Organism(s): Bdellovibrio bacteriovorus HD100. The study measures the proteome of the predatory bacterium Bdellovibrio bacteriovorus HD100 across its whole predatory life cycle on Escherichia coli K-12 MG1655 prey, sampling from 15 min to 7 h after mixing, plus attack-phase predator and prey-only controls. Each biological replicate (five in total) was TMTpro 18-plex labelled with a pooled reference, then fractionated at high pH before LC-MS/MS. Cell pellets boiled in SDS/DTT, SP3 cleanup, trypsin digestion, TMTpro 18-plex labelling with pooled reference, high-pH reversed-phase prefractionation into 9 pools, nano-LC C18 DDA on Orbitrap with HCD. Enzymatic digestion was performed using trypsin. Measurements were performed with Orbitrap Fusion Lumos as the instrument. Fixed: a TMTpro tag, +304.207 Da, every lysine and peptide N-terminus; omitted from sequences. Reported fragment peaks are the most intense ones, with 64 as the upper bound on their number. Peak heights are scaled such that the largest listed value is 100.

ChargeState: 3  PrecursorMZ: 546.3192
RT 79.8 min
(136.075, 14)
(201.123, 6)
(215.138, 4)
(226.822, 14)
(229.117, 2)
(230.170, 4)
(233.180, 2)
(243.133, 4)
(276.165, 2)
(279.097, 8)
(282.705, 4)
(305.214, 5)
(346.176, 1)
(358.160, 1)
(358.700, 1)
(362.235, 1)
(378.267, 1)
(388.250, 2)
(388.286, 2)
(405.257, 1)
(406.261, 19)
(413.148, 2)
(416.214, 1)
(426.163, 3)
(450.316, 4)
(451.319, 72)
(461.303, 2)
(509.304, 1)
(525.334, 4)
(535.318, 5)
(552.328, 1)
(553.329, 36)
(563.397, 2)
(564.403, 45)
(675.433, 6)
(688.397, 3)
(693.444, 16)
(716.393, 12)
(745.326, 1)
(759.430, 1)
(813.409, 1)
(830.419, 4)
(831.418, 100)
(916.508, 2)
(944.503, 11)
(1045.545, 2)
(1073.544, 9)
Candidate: TFYDLELK [0.99]
Modified residues: only the fixed ones; Calculated monoisotopic mass: 1635.9369 Da; Precursor error: -0.7 ppm; Intensity explained: 88%; Bonds covered: 7 of 7; Neutral mass: 1635.936 Da; Stretches of unproven order: none
Identified fragments:
(136.075, 14) <immonium Y>
(201.123, 6) <int DL-CO>
(215.138, 4) <int LE-CO>
(226.822, 14) <unknown>
(229.117, 2) <int DL>
(230.170, 4) <unknown>
(233.180, 2) <unknown>
(243.133, 4) <int LE>
(276.165, 2) <unknown>
(279.097, 8) <int YD>
(282.705, 4) <y(2)++>
(305.214, 5) <intact tag>
(346.176, 1) <unknown>
(358.160, 1) <int DLE>
(358.700, 1) <unknown>
(362.235, 1) <unknown>
(378.267, 1) <a(1)>
(388.250, 2) <unknown>
(388.286, 2) <unknown>
(405.257, 1) <unknown>
(406.261, 19) <b(1)>
(413.148, 2) <unknown>
(416.214, 1) <unknown>
(426.163, 3) <int FYD>
(450.316, 4) <unknown>
(451.319, 72) <y(1)>
(461.303, 2) <unknown>
(509.304, 1) <unknown>
(525.334, 4) <a(2)>
(535.318, 5) <b(2)-H2O>
(552.328, 1) <unknown>
(553.329, 36) <b(2)>
(563.397, 2) <unknown>
(564.403, 45) <y(2)>
(675.433, 6) <y(3)-H2O>
(688.397, 3) <a(3)>
(693.444, 16) <y(3)>
(716.393, 12) <b(3)>
(745.326, 1) <unknown>
(759.430, 1) <unknown>
(813.409, 1) <b(4)-H2O>
(830.419, 4) <unknown>
(831.418, 100) <b(4)>
(916.508, 2) <a(5)>
(944.503, 11) <b(5)>
(1045.545, 2) <a(6)>
(1073.544, 9) <b(6)>